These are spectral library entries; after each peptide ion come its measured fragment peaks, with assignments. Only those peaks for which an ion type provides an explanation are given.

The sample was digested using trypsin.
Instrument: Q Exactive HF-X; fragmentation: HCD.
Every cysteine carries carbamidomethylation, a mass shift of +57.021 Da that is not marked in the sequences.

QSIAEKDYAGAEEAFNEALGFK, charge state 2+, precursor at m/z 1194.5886
120.082 5 [immonium F]
129.104 13 [y1-H2O]
147.115 8 [y1]
201.090 7 [int. AE]
216.101 7 [b2]
240.138 4 [int. EK-H2O]
258.147 6 [int. EK]
294.186 7 [y2]
311.175 8 [b3-H2O]
312.158 6 [b3-NH3]
329.187 10 [b3]
351.207 26 [y3]
382.214 4 [b4-H2O]
383.197 10 [b4-NH3]
400.224 7 [b4]
464.292 15 [y4]
511.257 8 [b5-H2O]
512.246 5 [b5-NH3]
529.268 6 [b5]
535.331 14 [y5]
657.368 3 [b6]
664.381 5 [y6]
754.385 5 [b7-H2O]
755.369 14 [b7-NH3]
772.391 8 [b7]
778.422 9 [y7]
917.455 3 [b8-H2O]
918.432 6 [b8-NH3]
925.489 8 [y8]
930.457 6 [y17(2+)]
935.450 8 [b8]
988.481 4 [b9-H2O]
989.481 5 [b9-H2O M+1]
994.979 4 [y18(2+)]
996.524 10 [y9]
1006.499 8 [b9]
1030.495 8 [y19(2+)]
1087.041 3 [y20(2+)]
1087.537 5 [y20(2+) M+1]
1125.571 8 [y10]
1186.083 100 [precursor-NH3(2+)]
1254.612 9 [y11]
1325.648 5 [y12]
1382.676 24 [y13]
1453.716 15 [y14]
1616.776 9 [y15]
1731.816 11 [y16]
1859.905 3 [y17]
P(correct): 0.99

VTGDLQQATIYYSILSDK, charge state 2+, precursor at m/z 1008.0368
101.073 8 [immonium Q]
129.104 12 [y1-H2O]
136.077 10 [immonium Y]
147.115 18 [y1]
173.131 25 [a2]
201.126 46 [b2]
240.138 12 [b3-H2O]
242.153 26 [int. LQ]
257.128 13 [int. QQ]
262.143 17 [y2]
274.107 54 [int. TGD]
286.144 16 [int. GDL]
349.176 63 [y3]
373.177 63 [b4]
387.193 43 [int. TGDL]
414.205 10 [int. GDLQ]
458.267 36 [a5]
462.262 69 [y4]
468.253 12 [b5-H2O]
486.263 33 [b5]
575.349 20 [y5]
596.311 13 [b6-H2O]
597.298 15 [b6-NH3]
614.322 35 [b6]
662.381 54 [y6]
724.373 10 [b7-H2O]
725.359 9 [b7-NH3]
742.383 22 [b7]
756.401 12 [y13-H2O(2+)]
756.900 13 [y13-H2O(2+) M+1]
795.411 10 [b8-H2O]
813.420 16 [b8]
825.446 47 [y7]
896.457 15 [b9-H2O]
988.510 100 [y8]
999.529 11 [precursor-NH3(2+)]
1101.598 42 [y9]
1202.646 80 [y10]
1273.683 88 [y11]
1383.736 8 [y12-H2O]
1384.717 23 [y12-NH3]
1401.745 62 [y12]
1512.778 18 [y13-NH3]
1529.810 31 [y13]
P(correct): 0.99

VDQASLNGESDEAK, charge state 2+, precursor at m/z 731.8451
101.073 45 [immonium Q]
129.104 13 [y1-H2O]
130.087 6 [y1-NH3]
147.115 14 [y1]
172.109 6 [int. QA-CO]
187.111 15 [a2]
200.106 13 [int. QA]
215.106 25 [b2]
218.153 21 [y2]
244.096 36 [int. DQ]
325.152 6 [b3-H2O]
329.184 8 [y3-H2O]
343.162 57 [b3]
347.193 10 [y3]
396.189 6 [b4-H2O]
414.204 21 [b4]
462.217 8 [y4]
483.226 12 [b5-H2O]
501.231 9 [b5]
549.258 24 [y5]
596.302 8 [b6-H2O]
615.790 32 [y12-H2O(2+)]
624.786 7 [y12(2+)]
673.794 5 [y13-NH3(2+)]
678.290 10 [y6]
735.325 48 [y7]
832.339 13 [y8-NH3]
849.370 78 [y8]
962.453 42 [y9]
1032.449 6 [y10-NH3]
1049.488 100 [y10]
1103.487 7 [y11-NH3]
1120.526 62 [y11]
P(correct): 0.99

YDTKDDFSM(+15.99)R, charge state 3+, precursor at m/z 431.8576
120.083 100 [immonium F]
136.078 49 [immonium Y]
175.121 4 [y1]
251.105 3 [a2]
345.191 4 [y3-CH4SO]
409.192 4 [y3]
457.712 3 [y7(2+)]
476.236 3 [y8-CH4SO(2+)]
508.235 4 [y8(2+)]
533.748 3 [y9-CH4SO(2+)]
565.750 4 [y9(2+)]
722.317 5 [y6-CH4SO]
786.320 5 [y6]
P(correct): 0.99

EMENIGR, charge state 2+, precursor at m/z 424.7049
102.057 34 [a1]
104.055 12 [immonium M]
175.122 22 [y1]
232.144 100 [y2]
233.098 45 [a2]
243.083 27 [b2-H2O]
261.094 11 [b2]
345.229 38 [y3]
372.128 13 [b3-H2O]
442.248 14 [y4-NH3]
459.274 63 [y4]
570.307 25 [y5-H2O]
571.292 23 [y5-NH3]
588.318 78 [y5]
P(correct): 0.99